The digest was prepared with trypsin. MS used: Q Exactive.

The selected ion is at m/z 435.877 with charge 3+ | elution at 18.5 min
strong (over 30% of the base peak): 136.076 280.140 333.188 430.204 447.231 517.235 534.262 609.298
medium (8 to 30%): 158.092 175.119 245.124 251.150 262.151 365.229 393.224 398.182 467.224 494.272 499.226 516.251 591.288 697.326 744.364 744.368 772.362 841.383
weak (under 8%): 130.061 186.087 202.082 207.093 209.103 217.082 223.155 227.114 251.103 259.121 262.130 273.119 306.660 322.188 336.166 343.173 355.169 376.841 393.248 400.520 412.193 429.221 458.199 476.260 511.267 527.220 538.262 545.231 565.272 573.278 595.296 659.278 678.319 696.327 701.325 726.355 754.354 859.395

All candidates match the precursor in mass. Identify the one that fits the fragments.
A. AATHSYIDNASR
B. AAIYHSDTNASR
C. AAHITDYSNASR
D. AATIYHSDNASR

C

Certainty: confident
Marked peaks: y4 (447.231), b6 (609.298), y5 (534.262), immonium Y (136.076), b3 (280.140), y3 (333.188), b8^2 (430.204), y5-NH3 (517.235), y2 (262.151), b4 (393.224), HITD internal (467.224), y1 (175.119), b7 (772.362), b6-H2O (591.288), HI internal (251.150), a7 (744.368), b5 (494.272), y2-NH3 (245.124), a4 (365.229), y1-NH3 (158.092), y5-H2O (516.251), b8-H2O (841.383), y6 (697.326), HI-CO internal (223.155), b3-H2O (262.130), b5-H2O (476.260), AH internal (209.103), SN internal (202.082), NA internal (186.087), y4-H2O (429.221), YS internal (251.103), SNA internal (273.119), b8 (859.395), y5-NH3^2 (259.121), TD internal (217.082), b7-H2O (754.354), AHI internal (322.188)